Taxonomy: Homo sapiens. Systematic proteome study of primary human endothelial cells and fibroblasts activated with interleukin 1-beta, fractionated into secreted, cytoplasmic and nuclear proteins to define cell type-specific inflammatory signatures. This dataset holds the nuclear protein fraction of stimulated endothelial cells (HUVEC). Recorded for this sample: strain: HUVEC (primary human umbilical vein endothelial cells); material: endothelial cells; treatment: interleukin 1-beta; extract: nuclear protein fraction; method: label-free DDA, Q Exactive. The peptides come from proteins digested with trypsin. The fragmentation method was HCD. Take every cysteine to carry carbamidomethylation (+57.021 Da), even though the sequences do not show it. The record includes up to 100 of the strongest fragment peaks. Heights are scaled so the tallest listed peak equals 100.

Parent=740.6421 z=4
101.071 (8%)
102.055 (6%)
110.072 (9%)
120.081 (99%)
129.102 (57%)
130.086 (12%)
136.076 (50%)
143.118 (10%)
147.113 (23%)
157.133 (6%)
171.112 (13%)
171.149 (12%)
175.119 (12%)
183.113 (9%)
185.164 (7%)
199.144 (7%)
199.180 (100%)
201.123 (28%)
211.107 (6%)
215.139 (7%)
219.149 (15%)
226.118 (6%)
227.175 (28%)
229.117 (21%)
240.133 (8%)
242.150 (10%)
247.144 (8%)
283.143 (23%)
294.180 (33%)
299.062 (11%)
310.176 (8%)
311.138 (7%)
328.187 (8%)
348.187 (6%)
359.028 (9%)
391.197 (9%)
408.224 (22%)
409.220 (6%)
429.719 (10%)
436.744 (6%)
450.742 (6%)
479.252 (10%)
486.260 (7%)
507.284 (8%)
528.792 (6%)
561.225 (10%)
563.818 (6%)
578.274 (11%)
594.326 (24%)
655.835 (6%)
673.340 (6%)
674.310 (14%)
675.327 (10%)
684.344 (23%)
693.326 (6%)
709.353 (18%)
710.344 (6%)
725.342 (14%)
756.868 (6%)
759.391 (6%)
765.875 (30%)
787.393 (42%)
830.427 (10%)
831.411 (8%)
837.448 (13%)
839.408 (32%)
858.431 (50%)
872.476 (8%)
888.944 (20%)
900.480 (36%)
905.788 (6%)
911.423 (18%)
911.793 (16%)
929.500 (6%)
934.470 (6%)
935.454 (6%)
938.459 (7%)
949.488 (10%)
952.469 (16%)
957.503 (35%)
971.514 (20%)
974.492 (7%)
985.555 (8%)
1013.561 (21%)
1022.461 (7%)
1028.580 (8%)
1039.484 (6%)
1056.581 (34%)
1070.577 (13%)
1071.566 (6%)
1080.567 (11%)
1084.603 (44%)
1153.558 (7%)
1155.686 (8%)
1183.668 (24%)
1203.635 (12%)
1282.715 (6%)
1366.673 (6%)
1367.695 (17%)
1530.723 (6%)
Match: IISSDRDLLAVVFYGTEKDKN(+0.98)SVNFK
Posterior probability: 0.98
Modifications: deamidation on N21
Molecular formula: C133H211N33O43
Monoisotopic mass: 2958.5339 Da
Precursor error: +1.8 ppm
Share of listed intensity explained: 63%
Bond coverage: 19 of 25
Protein: X-ray repair cross-complementing protein 6 (XRCC6, P12956)
Observed mass: 2958.539 Da
Stretches of unproven order: S3-D7, T16-E17, S22-V23
Assignments: imm E (102.055); imm F (120.081); y(1)-18 (129.102); y(1)-17 (130.086); imm Y (136.076); int AV-28 (143.118); y(1) (147.113); int AV (171.112); int VV-28 (171.149); int IS-18 (183.113); int VV (199.144); a(2) (199.180); int IS (201.123); int VF-28 (219.149); b(2) (227.175); int DL (229.117); int VF (247.144); int FY-28 (283.143); y(2) (294.180); int FY (311.138); y(3)-17 (391.197); y(3) (408.224); b(8)(2+) (450.742); y(5) (594.326); y(11)(2+) (655.835); y(12)(2+) (684.344); y(6) (709.353); y(13)-18(2+) (756.868); y(13)(2+) (765.875); b(7) (787.393); y(7) (837.448); y(14)(2+) (839.408); y(15)(2+) (888.944); b(8) (900.480); y(24)(3+) (911.793); y(8)-18 (934.470); y(8)-17 (935.454); y(25)(3+) (949.488); y(8) (952.469); b(9) (1013.561); y(9) (1080.567); b(10) (1084.603); b(11) (1183.668)